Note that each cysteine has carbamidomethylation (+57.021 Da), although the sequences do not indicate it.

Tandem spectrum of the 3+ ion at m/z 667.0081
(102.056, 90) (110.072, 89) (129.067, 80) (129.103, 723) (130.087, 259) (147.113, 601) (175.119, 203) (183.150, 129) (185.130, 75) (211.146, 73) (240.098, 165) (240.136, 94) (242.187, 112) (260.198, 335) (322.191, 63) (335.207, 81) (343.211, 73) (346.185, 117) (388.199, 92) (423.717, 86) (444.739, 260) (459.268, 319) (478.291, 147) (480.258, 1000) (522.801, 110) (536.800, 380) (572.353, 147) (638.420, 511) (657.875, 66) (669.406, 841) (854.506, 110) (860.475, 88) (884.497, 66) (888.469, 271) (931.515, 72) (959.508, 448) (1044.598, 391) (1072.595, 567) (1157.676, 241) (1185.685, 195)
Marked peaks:
ion	m/z
y1 +R	175.119
y3 +GN	346.185
y4 +L	459.268
y5 +I	572.353
y6 +P	669.406
y6 2+	335.207
y8 +NT	884.497
b2-H2O	240.098
a1	102.056
Match: EQEKEKVEDNTPILGNR
Est. probability: 90%
Modified residues: none; Formula: C83H139N25O32; Monoisotopic mass: 1998.0018 Da; Bonds covered: 6 of 16; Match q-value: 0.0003; Source protein: Clathrin heavy chain (NCU02510, Q7SHV2); Residues: 1632-1648; Taxon: Neurospora crassa; Observed mass: 1998.002 Da; Stretches of unproven order: E1-D9, N10-T11, G15-N16

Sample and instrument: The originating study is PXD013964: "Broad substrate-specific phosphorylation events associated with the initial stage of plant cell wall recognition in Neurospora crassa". Taxon: Neurospora crassa. The sample: strain: FGSC 2489; genotype: wild type; medium: Vogel's salts, pre-grown on 2% sucrose; treatment: D-xylose; dose: 2 mM; time: 2 minute. Enzyme used for proteolysis: trypsin. For these measurements the instrument was Q Exactive.